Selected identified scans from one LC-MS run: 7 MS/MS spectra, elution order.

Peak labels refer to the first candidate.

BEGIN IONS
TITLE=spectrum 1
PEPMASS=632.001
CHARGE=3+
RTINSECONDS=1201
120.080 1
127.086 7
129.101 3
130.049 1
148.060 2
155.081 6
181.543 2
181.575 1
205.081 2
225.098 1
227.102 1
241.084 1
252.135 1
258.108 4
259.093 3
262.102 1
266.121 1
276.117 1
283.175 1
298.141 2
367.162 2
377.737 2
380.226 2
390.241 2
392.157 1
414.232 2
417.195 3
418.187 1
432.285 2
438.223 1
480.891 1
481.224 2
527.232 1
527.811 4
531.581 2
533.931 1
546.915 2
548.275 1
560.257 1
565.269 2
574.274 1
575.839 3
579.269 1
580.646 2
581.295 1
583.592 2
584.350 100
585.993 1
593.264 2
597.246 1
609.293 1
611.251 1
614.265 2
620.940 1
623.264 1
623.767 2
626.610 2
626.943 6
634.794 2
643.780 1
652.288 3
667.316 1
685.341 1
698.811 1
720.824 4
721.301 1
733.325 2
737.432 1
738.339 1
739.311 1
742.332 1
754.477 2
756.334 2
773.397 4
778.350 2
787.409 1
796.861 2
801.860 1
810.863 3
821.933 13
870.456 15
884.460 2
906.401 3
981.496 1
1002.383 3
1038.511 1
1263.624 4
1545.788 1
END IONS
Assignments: 127.086 [a2]; 155.081 [b2]; 252.135 [b3]; 390.241 [y3]; 773.397 [y15^2]; 787.409 [y7]; 821.933 [y16^2]; 870.456 [y17^2]; 884.460 [y8]; 981.496 [y9]; 1038.511 [y10]; 1263.624 [y12]; 1545.788 [y15]
Peptide call: GPPPPGKPQGPPPQGDKSR, probability 90%
Intensity explained: 20%
Backbone bonds with an ion: 9 of 18

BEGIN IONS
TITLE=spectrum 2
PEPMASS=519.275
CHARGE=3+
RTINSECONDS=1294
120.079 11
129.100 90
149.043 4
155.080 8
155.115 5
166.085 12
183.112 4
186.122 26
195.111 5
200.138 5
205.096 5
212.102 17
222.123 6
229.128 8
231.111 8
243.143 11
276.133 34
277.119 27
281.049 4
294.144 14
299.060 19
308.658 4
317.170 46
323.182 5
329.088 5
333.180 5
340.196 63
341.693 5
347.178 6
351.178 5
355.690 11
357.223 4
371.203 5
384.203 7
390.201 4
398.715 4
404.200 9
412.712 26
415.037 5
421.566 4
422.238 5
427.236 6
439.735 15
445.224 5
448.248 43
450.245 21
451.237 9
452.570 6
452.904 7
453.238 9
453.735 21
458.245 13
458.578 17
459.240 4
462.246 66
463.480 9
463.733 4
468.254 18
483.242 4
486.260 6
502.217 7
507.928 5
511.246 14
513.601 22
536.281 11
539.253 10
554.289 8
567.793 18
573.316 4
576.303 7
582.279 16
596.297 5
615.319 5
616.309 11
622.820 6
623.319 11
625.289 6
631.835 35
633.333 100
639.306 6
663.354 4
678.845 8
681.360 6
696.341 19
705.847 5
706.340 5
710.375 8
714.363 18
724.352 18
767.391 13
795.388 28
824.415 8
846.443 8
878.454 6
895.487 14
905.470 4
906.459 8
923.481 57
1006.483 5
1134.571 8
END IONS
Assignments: 120.079 [b3-18^2]; 155.080 [internal-PG]; 166.085 [y1]; 183.112 [b2-17]; 186.122 [internal-GK]; 200.138 [b2]; 212.102 [internal-PGG]; 243.143 [internal-GKG]; 276.133 [y2-18]; 277.119 [y2-17]; 294.144 [y2]; 308.658 [y6-17^2]; 317.170 [y6^2]; 340.196 [internal-PGGK]; 347.178 [b7-17^2]; 351.178 [internal-HGGV]; 355.690 [b7^2]; 371.203 [internal-GGKQ]; 384.203 [b8^2]; 404.200 [b9-17^2]; 412.712 [b9^2]; 422.238 [y3]; 453.238 [b10-18^2]; 453.735 [b10-17^2]; 462.246 [b10^2]; 468.254 [internal-PGGKQ]; 513.601 [precursor-17^3]; 536.281 [y5]; 567.793 [b13^2]; 573.316 [b6]; 616.309 [y6-17]; 631.835 [b14^2]; 633.333 [y6]; 678.845 [y14^2]; 705.847 [y15-17^2]; 710.375 [b7]; 714.363 [y15^2]; 767.391 [b8]; 824.415 [b9]; 846.443 [y9]; 895.487 [a10]; 905.470 [b10-18]; 906.459 [b10-17]; 923.481 [b10]; 1134.571 [b13]
Peptide call: KAGKGMHGGVPGGKQF, probability 99%
Intensity explained: 60%
Backbone bonds with an ion: 11 of 15

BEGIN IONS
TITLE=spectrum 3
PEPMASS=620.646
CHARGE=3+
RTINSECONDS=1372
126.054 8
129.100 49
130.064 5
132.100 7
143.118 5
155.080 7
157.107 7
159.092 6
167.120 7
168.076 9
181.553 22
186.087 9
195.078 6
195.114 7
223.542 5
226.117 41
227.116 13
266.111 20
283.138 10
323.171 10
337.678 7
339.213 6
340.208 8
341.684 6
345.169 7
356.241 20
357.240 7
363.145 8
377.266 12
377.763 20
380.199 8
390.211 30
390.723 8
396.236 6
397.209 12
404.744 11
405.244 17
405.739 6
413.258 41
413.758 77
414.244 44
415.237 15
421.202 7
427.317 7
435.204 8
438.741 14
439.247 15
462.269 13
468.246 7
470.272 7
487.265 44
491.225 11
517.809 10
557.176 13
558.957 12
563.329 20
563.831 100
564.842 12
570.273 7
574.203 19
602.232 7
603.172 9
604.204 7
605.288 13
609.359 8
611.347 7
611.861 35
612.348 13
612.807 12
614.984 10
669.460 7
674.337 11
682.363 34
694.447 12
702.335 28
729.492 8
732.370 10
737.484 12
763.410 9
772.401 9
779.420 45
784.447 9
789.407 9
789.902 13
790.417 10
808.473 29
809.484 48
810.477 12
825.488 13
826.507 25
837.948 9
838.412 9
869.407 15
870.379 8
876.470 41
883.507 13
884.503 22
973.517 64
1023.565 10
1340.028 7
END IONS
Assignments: 168.076 [b2-18]; 186.087 [b2]; 226.117 [y2-18]; 266.111 [b3-17]; 283.138 [b3]; 323.171 [internal-PPQ]; 341.684 [y6^2]; 380.199 [b4]; 390.211 [y7^2]; 435.204 [b9-18^2]; 438.741 [y8^2]; 487.265 [y9^2]; 491.225 [b5-17]; 558.957 [y16^3]; 612.807 [y12^2]; 682.363 [y6]; 702.335 [b14^2]; 732.370 [y14-17^2]; 779.420 [y7]; 789.407 [y15^2]; 789.902 [y15^2 iso1]; 869.407 [b9-18]; 870.379 [b9-17]; 876.470 [y8]; 973.517 [y9]
Peptide call: QGPPQQGGHPPPPQGRPQ, probability 99%
Intensity explained: 31%
Backbone bonds with an ion: 9 of 17

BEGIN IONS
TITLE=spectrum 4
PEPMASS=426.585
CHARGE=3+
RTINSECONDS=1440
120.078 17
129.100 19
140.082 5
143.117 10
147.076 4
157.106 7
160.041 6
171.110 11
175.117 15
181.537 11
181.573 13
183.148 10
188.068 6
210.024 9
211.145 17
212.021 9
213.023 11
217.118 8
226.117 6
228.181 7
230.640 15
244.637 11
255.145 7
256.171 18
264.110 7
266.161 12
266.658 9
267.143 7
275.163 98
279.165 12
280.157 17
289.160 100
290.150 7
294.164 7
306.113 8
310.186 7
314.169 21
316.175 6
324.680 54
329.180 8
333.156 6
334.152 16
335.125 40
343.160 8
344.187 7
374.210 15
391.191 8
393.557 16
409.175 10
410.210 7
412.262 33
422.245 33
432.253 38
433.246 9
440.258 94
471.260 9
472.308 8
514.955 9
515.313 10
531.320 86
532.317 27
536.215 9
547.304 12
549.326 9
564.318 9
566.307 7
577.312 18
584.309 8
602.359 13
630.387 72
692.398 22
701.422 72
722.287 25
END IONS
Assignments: 120.078 [b2-17^2]; 143.117 [internal-AV-28]; 171.110 [internal-AV]; 228.181 [a2]; 256.171 [b2]; 266.161 [y5^2]; 280.157 [b5-18^2]; 289.160 [b5^2]; 324.680 [b6^2]; 344.187 [y3-17]; 374.210 [b7^2]; 412.262 [a4]; 422.245 [b4-18]; 432.253 [y4]; 440.258 [b4]; 531.320 [y5]; 577.312 [b5]; 630.387 [y6]; 701.422 [y7]
Peptide call: RVPSHAVVARSV, probability 90%
Intensity explained: 51%
Backbone bonds with an ion: 6 of 11

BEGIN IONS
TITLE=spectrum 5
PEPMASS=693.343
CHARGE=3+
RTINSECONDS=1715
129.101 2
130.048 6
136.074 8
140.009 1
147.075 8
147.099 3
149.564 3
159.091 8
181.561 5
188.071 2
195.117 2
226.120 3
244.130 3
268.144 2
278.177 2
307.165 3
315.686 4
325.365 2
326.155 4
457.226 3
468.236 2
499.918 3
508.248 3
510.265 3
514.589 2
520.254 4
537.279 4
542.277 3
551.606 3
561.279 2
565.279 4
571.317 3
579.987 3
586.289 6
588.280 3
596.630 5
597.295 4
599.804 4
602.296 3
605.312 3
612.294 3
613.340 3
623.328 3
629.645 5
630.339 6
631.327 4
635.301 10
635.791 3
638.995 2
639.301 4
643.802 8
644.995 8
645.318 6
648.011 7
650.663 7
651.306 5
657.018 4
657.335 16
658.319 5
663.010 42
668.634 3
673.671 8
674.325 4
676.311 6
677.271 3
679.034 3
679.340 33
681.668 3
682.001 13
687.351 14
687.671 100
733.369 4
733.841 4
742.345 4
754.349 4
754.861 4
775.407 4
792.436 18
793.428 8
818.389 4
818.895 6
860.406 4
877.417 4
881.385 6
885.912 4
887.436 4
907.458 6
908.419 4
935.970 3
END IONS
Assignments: 130.048 [y1-17]; 136.074 [Y immonium]; 147.075 [y1]; 159.091 [W immonium]; 307.165 [b4^2]; 326.155 [b2-17]; 457.226 [b3]; 586.289 [b8^2]; 613.340 [b4]; 643.802 [b9^2]; 687.351 [precursor-18^3]; 687.671 [precursor-17^3]; 775.407 [y6-17]; 792.436 [y6]; 907.458 [y7]; 908.419 [b13-17^2]
Peptide call: WRNRC(cam)QNRDVRQYVQ, probability 90%
Intensity explained: 35%
Backbone bonds with an ion: 5 of 14

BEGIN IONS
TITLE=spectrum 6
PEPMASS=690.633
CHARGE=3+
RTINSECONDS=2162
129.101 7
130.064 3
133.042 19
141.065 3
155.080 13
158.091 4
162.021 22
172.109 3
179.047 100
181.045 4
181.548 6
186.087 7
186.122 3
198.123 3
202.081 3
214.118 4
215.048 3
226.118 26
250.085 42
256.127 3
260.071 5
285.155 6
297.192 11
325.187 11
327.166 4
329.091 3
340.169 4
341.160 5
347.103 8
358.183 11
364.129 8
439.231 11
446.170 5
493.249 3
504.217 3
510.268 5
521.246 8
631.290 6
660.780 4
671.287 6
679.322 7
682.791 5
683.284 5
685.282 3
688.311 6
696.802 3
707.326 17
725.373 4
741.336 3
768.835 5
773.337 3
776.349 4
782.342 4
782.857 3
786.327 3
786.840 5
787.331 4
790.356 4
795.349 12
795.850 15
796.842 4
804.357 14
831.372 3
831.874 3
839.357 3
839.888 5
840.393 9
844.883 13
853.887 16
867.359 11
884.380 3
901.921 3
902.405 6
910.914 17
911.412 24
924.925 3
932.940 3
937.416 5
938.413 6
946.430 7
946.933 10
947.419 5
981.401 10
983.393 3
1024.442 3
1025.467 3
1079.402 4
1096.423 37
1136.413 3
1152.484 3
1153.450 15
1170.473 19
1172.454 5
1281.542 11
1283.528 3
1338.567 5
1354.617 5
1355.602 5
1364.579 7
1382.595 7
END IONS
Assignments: 133.042 [C(cam) immonium]; 155.080 [internal-PG]; 158.091 [internal-NA-28]; 179.047 [y1]; 186.087 [internal-NA]; 202.081 [b2]; 214.118 [internal-VN]; 226.118 [internal-PGA]; 250.085 [y2]; 256.127 [internal-TPG]; 285.155 [internal-AVN]; 325.187 [internal-PGAV]; 327.166 [internal-TPGA]; 340.169 [b3-18]; 341.160 [b3-17]; 347.103 [y3-17]; 358.183 [b3]; 364.129 [y3]; 439.231 [internal-PGAVN]; 446.170 [y4-17]; 493.249 [a4]; 504.217 [b4-17]; 510.268 [internal-PGAVNA]; 521.246 [b4]; 671.287 [y7-17]; 682.791 [b11-18^2]; 683.284 [b11-17^2]; 688.311 [y7]; 707.326 [b5]; 768.835 [b13^2]; 795.349 [b14-18^2]; 795.850 [b14-17^2]; 804.357 [b14^2]; 839.357 [a6]; 844.883 [b15-18^2]; 853.887 [b15^2]; 867.359 [b6]; 902.405 [b16-17^2]; 910.914 [b16^2]; 911.412 [b16^2 iso1]; 937.416 [b17-18^2]; 946.430 [b17^2]; 946.933 [b17^2 iso1]; 981.401 [b7]; 1079.402 [b8-17]; 1096.423 [b8]; 1136.413 [b9-17]; 1153.450 [b9]; 1281.542 [b10]; 1364.579 [b11-18]; 1382.595 [b11]
Peptide call: NSRYWC(cam)NDGKTPGAVNAC(cam), probability 99%
Intensity explained: 72%
Backbone bonds with an ion: 15 of 17

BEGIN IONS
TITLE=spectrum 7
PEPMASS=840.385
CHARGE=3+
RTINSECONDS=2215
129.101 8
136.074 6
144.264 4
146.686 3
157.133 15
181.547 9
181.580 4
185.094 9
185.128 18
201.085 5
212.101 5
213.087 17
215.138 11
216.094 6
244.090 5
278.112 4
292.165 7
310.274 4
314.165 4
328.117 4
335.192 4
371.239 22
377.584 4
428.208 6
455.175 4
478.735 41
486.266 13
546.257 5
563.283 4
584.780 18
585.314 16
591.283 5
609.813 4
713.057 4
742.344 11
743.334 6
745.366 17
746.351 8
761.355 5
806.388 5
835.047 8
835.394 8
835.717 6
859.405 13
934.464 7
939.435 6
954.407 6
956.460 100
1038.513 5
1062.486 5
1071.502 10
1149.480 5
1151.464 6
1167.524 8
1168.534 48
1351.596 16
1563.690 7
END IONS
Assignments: 136.074 [Y immonium]; 157.133 [a2]; 185.094 [internal-DP-28]; 185.128 [b2]; 201.085 [internal-AE]; 212.101 [internal-PN]; 213.087 [internal-DP]; 215.138 [y2]; 244.090 [internal-EN]; 278.112 [internal-NY]; 292.165 [internal-YK]; 371.239 [y3]; 428.208 [b4]; 478.735 [y8^2]; 486.266 [y4]; 563.283 [a5]; 584.780 [y10^2]; 591.283 [b5]; 745.366 [y6]; 806.388 [b7]; 859.405 [y7]; 934.464 [b8]; 939.435 [y8-17]; 956.460 [y8]; 1071.502 [y9]; 1168.534 [y10]; 1351.596 [b12]; 1563.690 [b14]
Peptide call: LAENYKSQQSSDPDPNC(cam)VDRPV, probability 99%
Intensity explained: 72%
Backbone bonds with an ion: 13 of 21

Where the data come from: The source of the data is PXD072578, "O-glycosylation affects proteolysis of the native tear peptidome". Source organism: Homo sapiens. Endogenous (native) tear fluid peptides were profiled to characterise circulating O-glycopeptides and how O-glycan proximity affects proteolytic cleavage. Tear fluid from two individual donors and one pooled sample was analysed label-free without enzymatic digestion. No protease was added before measurement. The fragmentation method was HCD, and the measurements were made on Orbitrap Eclipse.